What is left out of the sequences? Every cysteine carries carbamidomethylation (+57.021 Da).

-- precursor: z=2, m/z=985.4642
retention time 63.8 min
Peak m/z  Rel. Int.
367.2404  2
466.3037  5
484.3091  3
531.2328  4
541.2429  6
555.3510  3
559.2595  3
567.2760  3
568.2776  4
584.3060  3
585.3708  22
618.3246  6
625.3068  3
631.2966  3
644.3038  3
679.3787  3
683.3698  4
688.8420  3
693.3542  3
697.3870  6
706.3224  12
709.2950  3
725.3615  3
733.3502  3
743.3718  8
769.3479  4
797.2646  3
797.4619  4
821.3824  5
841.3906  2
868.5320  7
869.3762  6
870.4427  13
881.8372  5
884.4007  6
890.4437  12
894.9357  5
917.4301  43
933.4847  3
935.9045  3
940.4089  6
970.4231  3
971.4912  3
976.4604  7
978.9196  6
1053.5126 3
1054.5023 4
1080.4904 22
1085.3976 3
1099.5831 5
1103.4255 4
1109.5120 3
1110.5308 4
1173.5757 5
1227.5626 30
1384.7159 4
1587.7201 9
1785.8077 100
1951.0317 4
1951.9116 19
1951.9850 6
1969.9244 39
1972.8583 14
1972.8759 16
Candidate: AIPTCTVFYPSDGVSAER
ID confidence: 0.90
PTMs: only the fixed ones
Mass error: -5.7 ppm
Ion assignments:
- 618.3246: y6
- 733.3502: y7
- 917.4301: y9
- 1080.4904: y10
- 1227.5626: y11
- 1587.7201: y14
- 1785.8077: y16
- 644.3038: b6
- 743.3718: b7
- 890.4437: b8
- 1053.5126: b9
- 884.4007: y16-H2O(2+)
- 725.3615: b7-H2O
- 976.4604: parent-H2O(2+)
- 1969.9244: parent
- 706.3224: internal PTCTVF
Probably co-isolated: ENINLIVSNTPQIENNR [z=2] - b5 584.3060, b6 697.3870, y7 870.4427, y8 971.4912, y12 1384.7159

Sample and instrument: The protease used was trypsin. Recorded on timsTOF Pro.